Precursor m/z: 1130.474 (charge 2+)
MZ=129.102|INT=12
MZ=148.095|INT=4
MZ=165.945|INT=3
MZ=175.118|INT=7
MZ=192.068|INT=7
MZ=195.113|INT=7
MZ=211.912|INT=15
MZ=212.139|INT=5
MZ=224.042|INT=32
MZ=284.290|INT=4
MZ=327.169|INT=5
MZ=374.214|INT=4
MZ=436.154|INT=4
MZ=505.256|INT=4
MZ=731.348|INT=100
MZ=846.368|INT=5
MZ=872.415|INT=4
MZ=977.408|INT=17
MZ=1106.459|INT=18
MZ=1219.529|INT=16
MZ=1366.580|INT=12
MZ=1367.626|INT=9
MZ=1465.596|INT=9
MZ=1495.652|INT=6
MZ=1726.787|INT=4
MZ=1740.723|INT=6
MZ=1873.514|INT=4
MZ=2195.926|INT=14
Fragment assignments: 175.118: y1, 374.214: y3, 505.256: y4, 731.348: y6, 846.368: y7, 977.408: y8, 1106.459: y9, 1219.529: y10, 1495.652: y12, 1740.723: y14, 212.139: b2-64, 1465.596: b12-64
Assignment: KM(+15.99)DENMEFLEMDPEMAQR
Confidence in the match: 70%
Alternative assignments: KMDENM(+15.99)EFLEMDPEMAQR (confidence 25%)
The site of the modification is ambiguous.
Neutral mass: 2258.933 Da

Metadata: Organism(s): Bacillus subtilis subsp. subtilis str. 168. Experimental condition: strain: 168. Cleaved with trypsin. The spectra were recorded on Q Exactive.